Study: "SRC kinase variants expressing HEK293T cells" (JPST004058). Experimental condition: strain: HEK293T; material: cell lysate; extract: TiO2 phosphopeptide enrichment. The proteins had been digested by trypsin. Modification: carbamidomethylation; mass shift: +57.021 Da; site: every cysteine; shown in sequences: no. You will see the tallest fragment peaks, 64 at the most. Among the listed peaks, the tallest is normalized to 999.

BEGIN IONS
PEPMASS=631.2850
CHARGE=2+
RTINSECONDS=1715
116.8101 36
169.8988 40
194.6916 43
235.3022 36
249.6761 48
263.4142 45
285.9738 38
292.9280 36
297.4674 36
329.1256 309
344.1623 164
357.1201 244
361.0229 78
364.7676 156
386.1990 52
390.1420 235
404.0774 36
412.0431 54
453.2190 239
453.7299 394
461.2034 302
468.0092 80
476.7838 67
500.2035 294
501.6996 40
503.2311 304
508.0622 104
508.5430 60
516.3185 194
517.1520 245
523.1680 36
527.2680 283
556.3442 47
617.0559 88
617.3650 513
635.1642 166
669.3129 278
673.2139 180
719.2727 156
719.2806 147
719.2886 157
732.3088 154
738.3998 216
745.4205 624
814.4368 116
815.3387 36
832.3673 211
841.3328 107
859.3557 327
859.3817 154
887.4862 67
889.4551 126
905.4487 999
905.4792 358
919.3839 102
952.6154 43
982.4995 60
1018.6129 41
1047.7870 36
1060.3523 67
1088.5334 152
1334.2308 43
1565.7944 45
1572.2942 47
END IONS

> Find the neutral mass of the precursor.
(m/z − 1.00728) × 2 = 1260.555 Da.

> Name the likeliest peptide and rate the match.
Y(ph)LCQTLVER
Conf.: very high, 99%

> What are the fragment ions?
329.13 a2, 357.12 b2, 386.20 y3-NH3, 390.14 internal CQT, 503.23 internal LCQT, 516.32 y4, 517.15 b3, 617.37 y5, 745.42 y6, 841.33 b6-H2O, 859.36 b6, 905.45 y7

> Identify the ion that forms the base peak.
m/z 905.4487 is due to y7, that is, the last 7 residues (CQTLVER), charge 1+.

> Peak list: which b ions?
b2, b3 and b6.